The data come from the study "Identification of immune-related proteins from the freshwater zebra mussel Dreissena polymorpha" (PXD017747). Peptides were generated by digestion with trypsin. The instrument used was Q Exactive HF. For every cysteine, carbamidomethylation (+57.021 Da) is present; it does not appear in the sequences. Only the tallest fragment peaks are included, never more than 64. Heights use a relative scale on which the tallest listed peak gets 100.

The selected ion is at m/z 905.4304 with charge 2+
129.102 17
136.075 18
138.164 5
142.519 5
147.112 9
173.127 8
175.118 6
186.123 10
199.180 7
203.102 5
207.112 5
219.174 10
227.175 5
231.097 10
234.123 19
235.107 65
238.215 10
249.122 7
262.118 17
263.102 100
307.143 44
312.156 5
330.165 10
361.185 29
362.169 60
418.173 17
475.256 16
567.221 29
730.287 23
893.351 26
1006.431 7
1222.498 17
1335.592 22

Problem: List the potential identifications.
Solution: DFVLLDTLYYMECK - very high, 99%

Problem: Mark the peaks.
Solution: b2+ (263.10); a2+ (235.11); b3+ (362.17); y2+ (307.14); y4+ (567.22); y6+ (893.35); y5+ (730.29); y10+ (1335.59); imm(Y) (136.08); y1-H2O+ (129.10); y9+ (1222.50); y3-H2O+ (418.17); b4+ (475.26); internal-LDT (330.17); y1+ (147.11); internal-LL-CO (199.18); y7+ (1006.43); internal-LDT-H2O (312.16); internal-LL (227.18)

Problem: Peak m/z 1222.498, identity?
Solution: What appears at m/z 1222.498 is y9+, namely the last 9 residues (DTLYYMECK), charge 1+.

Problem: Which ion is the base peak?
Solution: The ion at m/z 263.102 is b2+, corresponding to the first 2 residues (DF), charge 1+.

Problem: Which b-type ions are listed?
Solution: b2, b3 and b4.